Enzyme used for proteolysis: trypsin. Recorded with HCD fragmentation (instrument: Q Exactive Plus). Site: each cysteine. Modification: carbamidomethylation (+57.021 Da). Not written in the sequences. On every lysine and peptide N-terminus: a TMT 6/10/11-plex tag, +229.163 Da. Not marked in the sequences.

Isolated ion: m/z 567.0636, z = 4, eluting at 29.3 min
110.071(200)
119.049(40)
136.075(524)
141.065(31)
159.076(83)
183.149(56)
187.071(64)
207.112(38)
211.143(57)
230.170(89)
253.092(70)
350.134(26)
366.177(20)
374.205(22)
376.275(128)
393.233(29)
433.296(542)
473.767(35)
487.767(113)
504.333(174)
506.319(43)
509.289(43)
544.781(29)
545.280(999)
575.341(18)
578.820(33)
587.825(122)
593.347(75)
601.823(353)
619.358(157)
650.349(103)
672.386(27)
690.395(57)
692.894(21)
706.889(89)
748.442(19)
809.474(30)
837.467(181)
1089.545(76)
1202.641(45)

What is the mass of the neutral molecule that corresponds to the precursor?
In daltons, 2264.225, from (m/z − 1.00728) × 4.

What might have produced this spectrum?
  YISPFHDIPLYADAGK [0.99]

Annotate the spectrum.
110.071 = imm. H | 136.075 = imm. Y | 159.076 = int(AD-28) | 183.149 = int(IP-28) | 187.071 = int(AD) | 211.143 = int(IP) | 230.170 = intact tag | 253.092 = int(HD) | 350.134 = int(YAD) | 366.177 = int(HDI) | 374.205 = int(PLY) | 376.275 = y1 | 393.233 = b1 | 433.296 = y2 | 487.767 = b6^2 | 504.333 = y3 | 506.319 = b2 | 545.280 = b7^2 | 575.341 = b3-18 | 593.347 = b3 | 601.823 = b8^2 | 619.358 = y4 | 650.349 = b9^2 | 672.386 = b4-18 | 690.395 = b4 | 706.889 = b10^2 | 809.474 = a5 | 837.467 = b5 | 1089.545 = b7 | 1202.641 = b8